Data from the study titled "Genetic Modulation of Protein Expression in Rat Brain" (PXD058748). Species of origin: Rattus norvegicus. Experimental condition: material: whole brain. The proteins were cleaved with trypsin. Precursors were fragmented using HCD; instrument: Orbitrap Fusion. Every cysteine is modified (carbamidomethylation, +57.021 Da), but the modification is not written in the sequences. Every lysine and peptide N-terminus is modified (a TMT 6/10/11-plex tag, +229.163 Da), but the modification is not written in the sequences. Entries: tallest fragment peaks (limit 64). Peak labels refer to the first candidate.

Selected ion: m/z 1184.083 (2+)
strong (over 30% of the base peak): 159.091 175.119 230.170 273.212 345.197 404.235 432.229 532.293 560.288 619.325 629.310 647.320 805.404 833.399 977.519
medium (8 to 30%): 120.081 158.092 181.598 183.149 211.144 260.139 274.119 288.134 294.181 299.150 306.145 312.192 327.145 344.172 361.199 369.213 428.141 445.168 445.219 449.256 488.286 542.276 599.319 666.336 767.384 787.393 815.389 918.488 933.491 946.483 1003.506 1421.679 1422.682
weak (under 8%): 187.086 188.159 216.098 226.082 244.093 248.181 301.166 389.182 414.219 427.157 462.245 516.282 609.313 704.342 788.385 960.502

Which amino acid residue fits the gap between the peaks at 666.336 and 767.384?
They sit 101.048 apart, and that matches threonine (T) (residue mass 101.048).

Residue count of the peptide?
It has 19 residues.

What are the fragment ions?
175.119,y1 +R
361.199,y2 +W
462.245,y3 +T
609.313,y4 +F
666.336,y5 +G
767.384,y6 +T
977.519,y8 +PL
1421.679,y13
345.197,b1 +D
432.229,b2 +S
560.288,b3 +Q
647.320,b4 +S
833.399,b5 +W
946.483,b6 +I
1003.506,b7 +G
158.092,y1-17
344.172,y2-17
445.219,y3-17
960.502,y8-17
414.219,b2-18
542.276,b3-18
629.310,b4-18
815.389,b5-18
404.235,a2
532.293,a3
619.325,a4
805.404,a5
918.488,a6
183.149,int. PL-28
211.144,int. PL
216.098,int. SQ
226.082,int. NE-18
244.093,int. NE
260.139,int. TW-28
274.119,int. SW
288.134,int. TW
294.181,int. PLT-18
306.145,int. TGF
312.192,int. PLT
369.213,int. PLTG
516.282,int. PLTGF
120.081,imm. F
159.091,imm. W
230.170,tag ion

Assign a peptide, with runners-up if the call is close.
DSQSWIGGSNEPLTGFTWR, firm

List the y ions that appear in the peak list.
y1, y2, y3, y4, y5, y6, y8 and y13.

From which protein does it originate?
Atlastin GTPase 2 (Atl2, A0ABK0L7Q4), residues 122 to 140 (other genes whose proteins hold it: 1).

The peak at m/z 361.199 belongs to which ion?
What appears at m/z 361.199 is y2, namely the last 2 residues (WR), charge 1+.